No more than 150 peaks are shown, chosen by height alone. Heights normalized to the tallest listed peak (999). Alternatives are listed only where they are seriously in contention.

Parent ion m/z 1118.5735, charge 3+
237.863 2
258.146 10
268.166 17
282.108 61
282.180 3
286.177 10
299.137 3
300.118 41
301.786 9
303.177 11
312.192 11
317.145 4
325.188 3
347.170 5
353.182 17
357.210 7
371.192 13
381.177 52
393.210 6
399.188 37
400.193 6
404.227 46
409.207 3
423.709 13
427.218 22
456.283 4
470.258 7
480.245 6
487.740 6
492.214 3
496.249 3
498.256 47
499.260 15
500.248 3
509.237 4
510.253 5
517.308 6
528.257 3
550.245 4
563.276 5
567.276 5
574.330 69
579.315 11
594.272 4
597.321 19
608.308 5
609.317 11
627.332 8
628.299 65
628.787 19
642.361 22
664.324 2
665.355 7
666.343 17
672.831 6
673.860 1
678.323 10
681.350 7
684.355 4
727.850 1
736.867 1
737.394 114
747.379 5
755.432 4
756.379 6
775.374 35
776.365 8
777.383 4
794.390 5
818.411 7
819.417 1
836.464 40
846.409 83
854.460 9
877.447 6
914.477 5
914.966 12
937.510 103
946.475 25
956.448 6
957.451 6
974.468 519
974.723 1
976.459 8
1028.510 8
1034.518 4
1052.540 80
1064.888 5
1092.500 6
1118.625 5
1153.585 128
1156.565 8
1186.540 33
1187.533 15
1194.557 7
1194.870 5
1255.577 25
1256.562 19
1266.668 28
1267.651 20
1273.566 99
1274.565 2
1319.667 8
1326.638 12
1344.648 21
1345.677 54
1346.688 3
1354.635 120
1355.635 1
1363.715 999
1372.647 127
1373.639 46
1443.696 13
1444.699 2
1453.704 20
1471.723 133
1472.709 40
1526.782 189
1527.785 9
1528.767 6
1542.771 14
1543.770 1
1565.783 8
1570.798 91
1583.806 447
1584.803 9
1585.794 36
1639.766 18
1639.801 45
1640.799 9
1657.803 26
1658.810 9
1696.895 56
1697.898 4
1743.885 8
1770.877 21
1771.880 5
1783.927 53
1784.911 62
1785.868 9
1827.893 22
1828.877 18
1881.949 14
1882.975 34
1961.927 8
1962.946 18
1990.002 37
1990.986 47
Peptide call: RNEVEFAQPDSVVVSIGYPLTDTVYGLTQR
How sure: 99%
Modified residues: none | Elemental formula: C149H233N39O49 | Monoisotopic mass: 3352.6939 Da | Error: +1.4 ppm | Backbone bonds with an ion: 23 of 29 | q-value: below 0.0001 | Observed mass: 3352.699 Da | Residues the ladder does not order: R1-E5, P9-D10, Q29-R30
Peaks accounted for: 303.177 -> y2+, 404.227 -> y3+, 517.308 -> y4+, 574.330 -> y5+, 737.394 -> y6+, 836.464 -> y7+, 937.510 -> y8+, 1052.540 -> y9+, 1153.585 -> y10+, 1266.668 -> y11+, 1363.715 -> y12+, 1526.782 -> y13+, 1583.806 -> y14+, 1696.895 -> y15+, 1783.927 -> y16+, 1882.975 -> y17+, 628.299 -> b5+, 775.374 -> b6+, 846.409 -> b7+, 423.709 -> b7++, 974.468 -> b8+, 487.740 -> b8++, 1186.540 -> b10+, 1273.566 -> b11+, 1372.647 -> b12+, 1471.723 -> b13+, 1570.798 -> b14+, 1657.803 -> b15+, 1770.877 -> b16+, 1827.893 -> b17+, 914.477 -> b17++, 1034.518 -> y9-H2O+, 673.860 -> y12-NH3++, 1565.783 -> y14-H2O+, 956.448 -> b8-H2O+, 1255.577 -> b11-H2O+, 1256.562 -> b11-NH3+, 628.787 -> b11-NH3++, 1354.635 -> b12-H2O+, 678.323 -> b12-NH3++, 1453.704 -> b13-H2O+, 727.850 -> b13-NH3++, 777.383 -> b14-NH3++, 1639.801 -> b15-H2O+, 877.447 -> b16-NH3++, 747.379 -> a6+, 818.411 -> a7+, 946.475 -> a8+, 1344.648 -> a12+, 258.146 -> SIG internal, 268.166 -> SVV-H2O internal, 282.108 -> PDS-H2O internal, 286.177 -> SVV internal, 300.118 -> PDS internal, 312.192 -> PLT internal, 347.170 -> FAQ internal, 357.210 -> VSIG internal, 399.188 -> PDSV internal, 427.218 -> PLTD internal, 498.256 -> PDSVV internal, 597.321 -> PDSVVV internal, 627.332 -> PLTDTV internal, 400.193 -> PDSV internal M+1, 499.260 -> PDSVV internal M+1, 819.417 -> a7+ M+1, 957.451 -> b8-H2O+ M+1, 1187.533 -> b10+ M+1, 1274.565 -> b11+ M+1, 1355.635 -> b12-H2O+ M+1, 1373.639 -> b12+ M+1, 1527.785 -> y13+ M+1, 1584.803 -> y14+ M+1, 1640.799 -> b15-H2O+ M+1, 1658.810 -> b15+ M+1, 1697.898 -> y15+ M+1, 1771.880 -> b16+ M+1

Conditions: The sample is from Sordaria macrospora. Sample conditions: strain: R19027 (wild type); genotype: wild type; genome: PRJNA391581; material: mycelium; time: 7 days; medium: BMM liquid medium; method: trypsin digestion, pH 8. Enzyme used for proteolysis: trypsin.